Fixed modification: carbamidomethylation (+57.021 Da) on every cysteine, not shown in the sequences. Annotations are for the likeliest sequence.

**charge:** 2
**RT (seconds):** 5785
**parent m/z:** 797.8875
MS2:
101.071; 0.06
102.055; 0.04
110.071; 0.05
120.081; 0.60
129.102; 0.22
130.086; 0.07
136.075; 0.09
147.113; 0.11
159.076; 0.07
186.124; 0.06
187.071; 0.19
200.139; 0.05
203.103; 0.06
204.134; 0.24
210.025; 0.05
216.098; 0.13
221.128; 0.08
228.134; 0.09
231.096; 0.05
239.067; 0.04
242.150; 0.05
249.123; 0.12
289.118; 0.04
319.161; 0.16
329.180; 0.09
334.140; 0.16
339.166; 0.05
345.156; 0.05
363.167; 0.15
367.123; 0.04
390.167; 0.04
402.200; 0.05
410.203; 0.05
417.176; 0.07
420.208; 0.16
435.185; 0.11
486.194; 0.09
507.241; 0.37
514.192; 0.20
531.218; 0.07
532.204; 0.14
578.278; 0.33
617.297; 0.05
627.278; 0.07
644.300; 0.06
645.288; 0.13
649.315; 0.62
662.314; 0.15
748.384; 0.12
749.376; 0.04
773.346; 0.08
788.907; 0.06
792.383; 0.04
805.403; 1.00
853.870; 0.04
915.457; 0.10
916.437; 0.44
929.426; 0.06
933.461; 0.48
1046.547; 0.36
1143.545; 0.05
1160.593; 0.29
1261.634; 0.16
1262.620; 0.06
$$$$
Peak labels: y1 +K at 147.11 | y2 +G at 204.13 | y3 +N(+0.98) at 319.16 | y4 +T at 420.21 | y5 +S at 507.24 | y6 +A at 578.28 | y7 +A at 649.32 | y8 +V at 748.38 | y9 +G at 805.40 | y10 +Q at 933.46 | y11 +L at 1046.55 | y12 +N at 1160.59 | y13 +T at 1261.63 | b2 +GE at 187.07 | b3 +F at 334.14 | b4 +T at 435.19 | b6 +NL at 662.31 | y1-H2O at 129.10 | y1-NH3 at 130.09 | y2-H2O at 186.12 | y4-H2O at 402.20 | y10-H2O at 915.46 | y10-NH3 at 916.44 | b4-H2O at 417.18 | b5-H2O at 531.22 | b5-NH3 at 532.20 | b6-H2O at 644.30 | b6-NH3 at 645.29 | b7-NH3 at 773.35 | a2 at 159.08 | int. NL-CO at 200.14 | int. TN at 216.10 | int. FT-CO at 221.13 | int. NL at 228.13 | int. LQ at 242.15 | int. FT at 249.12 | int. TNL at 329.18 | int. FTN-H2O at 345.16 | int. FTN at 363.17 | imm(Q) at 101.07 | imm(E) at 102.06 | imm(F) at 120.08
Matches:
1) GEFTNLQGVAASTN(+0.98)GK 0.99
Modified residues: deamidation on N14
Chemical formula: C67H107N19O26
Bonds covered: 14 of 15
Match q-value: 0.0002
Protein: Tripartite motif-containing protein 2 (TRIM2, Q9C040)
Position in protein: 484-499
Order not shown by the fragments: G1-E2

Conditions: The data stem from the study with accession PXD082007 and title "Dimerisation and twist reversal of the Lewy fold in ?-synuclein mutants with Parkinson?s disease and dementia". organism=Homo sapiens. Conditions of this sample: material: brain; extract: sarkosyl-insoluble fraction; clinical group: Parkinson's disease; method: label-free LC-MS/MS, Q Exactive Plus. Digestion of the proteins employed trypsin. Fragmentation was carried out by HCD.